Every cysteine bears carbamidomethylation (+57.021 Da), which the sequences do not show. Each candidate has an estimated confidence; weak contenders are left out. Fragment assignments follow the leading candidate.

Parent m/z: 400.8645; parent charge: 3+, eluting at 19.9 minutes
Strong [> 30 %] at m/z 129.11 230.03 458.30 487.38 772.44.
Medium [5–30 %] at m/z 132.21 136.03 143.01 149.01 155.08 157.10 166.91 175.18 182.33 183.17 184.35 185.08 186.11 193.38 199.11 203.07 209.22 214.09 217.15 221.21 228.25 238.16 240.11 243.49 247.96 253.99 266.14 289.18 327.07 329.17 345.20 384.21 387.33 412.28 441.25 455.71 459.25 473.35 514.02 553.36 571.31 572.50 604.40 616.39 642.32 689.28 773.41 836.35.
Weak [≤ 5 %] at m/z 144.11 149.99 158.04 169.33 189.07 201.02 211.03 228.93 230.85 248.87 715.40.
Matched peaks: 129.11 -> a2, 157.10 -> b2, 175.18 -> y1, 183.17 -> b4(2+), 228.25 -> b3, 289.18 -> y2, 345.20 -> y6(2+), 473.35 -> y4, 487.38 -> y8(2+), 689.28 -> y6, 836.35 -> y7
ID: VGAHM(ox)SEALNR 99%
Calculated monoisotopic mass: 1199.5717 Da
Measured neutral mass: 1199.572 Da
Order not shown by the fragments: V1-G2, S6-E7, A8-L9

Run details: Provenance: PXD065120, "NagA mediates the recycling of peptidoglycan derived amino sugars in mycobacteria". Origin (species): Mycolicibacterium smegmatis. Conditions of this sample: material: whole cells; medium: Middlebrook 7H9; time: mid-exponential phase (OD600 0.8); genotype: nagA deletion mutant. Proteolysis: trypsin. The instrument was Orbitrap Fusion. Expect fragment mass errors of up to 0.5 m/z.